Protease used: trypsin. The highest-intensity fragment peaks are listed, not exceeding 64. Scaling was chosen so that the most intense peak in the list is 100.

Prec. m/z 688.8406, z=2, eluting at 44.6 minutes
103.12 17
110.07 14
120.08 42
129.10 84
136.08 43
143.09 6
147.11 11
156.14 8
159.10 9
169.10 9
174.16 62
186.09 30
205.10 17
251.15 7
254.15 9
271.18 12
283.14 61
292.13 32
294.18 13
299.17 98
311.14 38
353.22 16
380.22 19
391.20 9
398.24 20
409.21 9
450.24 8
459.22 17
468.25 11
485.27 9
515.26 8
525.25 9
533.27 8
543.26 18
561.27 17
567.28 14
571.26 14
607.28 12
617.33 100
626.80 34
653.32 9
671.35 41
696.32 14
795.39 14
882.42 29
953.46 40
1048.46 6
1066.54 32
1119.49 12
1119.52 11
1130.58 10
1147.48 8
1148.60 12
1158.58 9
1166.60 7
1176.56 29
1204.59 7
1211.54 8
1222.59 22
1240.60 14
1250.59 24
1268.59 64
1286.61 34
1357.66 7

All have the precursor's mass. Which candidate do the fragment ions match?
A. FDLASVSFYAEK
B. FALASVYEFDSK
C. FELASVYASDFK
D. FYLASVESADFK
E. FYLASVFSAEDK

Candidate D, FYLASVESADFK. Ion matches (b and y): 0 for A, 1 for B, 3 for C, 9 for D and 6 for E.

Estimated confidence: 99%
Explained peaks: {"y1-H2O": 129.10, "a2": 283.14, "imm Y": 136.08, "imm F": 120.08, "y9": 953.46, "b2": 311.14, "y10": 1066.54, "y8": 882.42, "y5": 567.28, "y7": 795.39, "y6": 696.32, "y2": 294.18, "y3": 409.21, "y3-H2O": 391.20}